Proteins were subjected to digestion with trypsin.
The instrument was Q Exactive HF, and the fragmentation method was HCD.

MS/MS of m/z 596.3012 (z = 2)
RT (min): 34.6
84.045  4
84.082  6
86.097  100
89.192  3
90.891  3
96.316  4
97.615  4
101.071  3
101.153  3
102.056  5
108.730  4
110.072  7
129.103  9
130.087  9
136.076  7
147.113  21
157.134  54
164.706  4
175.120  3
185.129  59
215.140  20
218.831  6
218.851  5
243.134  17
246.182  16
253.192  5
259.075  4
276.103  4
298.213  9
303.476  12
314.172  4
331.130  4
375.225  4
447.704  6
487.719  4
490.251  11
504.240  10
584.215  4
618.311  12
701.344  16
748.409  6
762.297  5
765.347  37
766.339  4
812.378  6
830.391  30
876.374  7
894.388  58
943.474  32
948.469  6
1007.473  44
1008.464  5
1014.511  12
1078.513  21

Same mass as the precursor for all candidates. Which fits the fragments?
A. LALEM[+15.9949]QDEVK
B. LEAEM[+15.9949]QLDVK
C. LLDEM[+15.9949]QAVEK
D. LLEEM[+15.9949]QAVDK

A: LALEM[+15.9949]QDEVK.

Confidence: confident
Fragment ions:
y(1)	147.113
y(2)	246.182
y(3)	375.225
y(4)	490.251
y(5)	618.311
y(6)	765.347
y(7)	894.388
y(8)	1007.473
y(8)++	504.240
y(9)	1078.513
b(2)	185.129
b(3)	298.213
y(1)-H2O	129.103
y(1)-NH3	130.087
y(6)-CH4SO	701.344
y(7)-CH4SO	830.391
y(7)-H2O	876.374
y(8)-CH4SO	943.474
y(9)-CH4SO	1014.511
a(2)	157.134
LE-CO internal	215.140
LE internal	243.134
M[+15.9949]Q internal	276.103
ALE internal	314.172
immonium E-H2O	84.045
immonium K-NH3	84.082
immonium L/I	86.097
immonium Q	101.071
immonium E	102.056